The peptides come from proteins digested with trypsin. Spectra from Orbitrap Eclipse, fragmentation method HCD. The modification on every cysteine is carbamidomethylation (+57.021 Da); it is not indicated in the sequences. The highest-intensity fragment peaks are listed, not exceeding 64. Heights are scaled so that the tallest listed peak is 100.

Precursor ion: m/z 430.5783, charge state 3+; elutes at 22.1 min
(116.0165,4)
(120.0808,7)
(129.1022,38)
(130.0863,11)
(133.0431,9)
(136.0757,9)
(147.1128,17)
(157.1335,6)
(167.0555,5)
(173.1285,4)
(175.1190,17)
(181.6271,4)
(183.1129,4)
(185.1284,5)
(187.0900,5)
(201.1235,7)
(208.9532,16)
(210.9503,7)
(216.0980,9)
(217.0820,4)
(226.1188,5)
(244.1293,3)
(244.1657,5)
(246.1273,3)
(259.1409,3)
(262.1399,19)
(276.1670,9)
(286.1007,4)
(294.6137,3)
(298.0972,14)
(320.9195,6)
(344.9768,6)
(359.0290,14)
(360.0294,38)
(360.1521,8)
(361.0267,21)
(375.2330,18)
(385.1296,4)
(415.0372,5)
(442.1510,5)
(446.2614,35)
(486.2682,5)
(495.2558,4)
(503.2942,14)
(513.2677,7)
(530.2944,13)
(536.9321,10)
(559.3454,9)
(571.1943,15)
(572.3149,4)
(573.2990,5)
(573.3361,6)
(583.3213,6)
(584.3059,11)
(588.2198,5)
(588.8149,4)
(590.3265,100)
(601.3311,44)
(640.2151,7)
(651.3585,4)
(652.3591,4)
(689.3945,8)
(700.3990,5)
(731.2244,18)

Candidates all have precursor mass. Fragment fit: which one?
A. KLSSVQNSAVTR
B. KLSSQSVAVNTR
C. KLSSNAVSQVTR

Best fit: C

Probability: 99%
Fragment ions: y5 at 590.3265, b6 at 601.3311, y3 at 375.2330, y1 at 175.1190, y4 at 503.2942, b5 at 530.2944, b6-17 at 584.3059, y2 at 276.1670, y6 at 689.3945, internal-SSNA at 360.1521, b5-17 at 513.2677, a6 at 573.3361, b6-18 at 583.3213, y4-17 at 486.2682, b7 at 700.3990, y5-17 at 573.2990, y5-18 at 572.3149, y2-17 at 259.1409
Probable second peptide in the scan: CHSGECIALDK [z=3] - y1 at 147.1128, y2 at 262.1399, b2 at 298.0972, b3 at 385.1296, b4 at 442.1510, y4 at 446.2614, y5 at 559.3454, b5 at 571.1943, b6 at 731.2244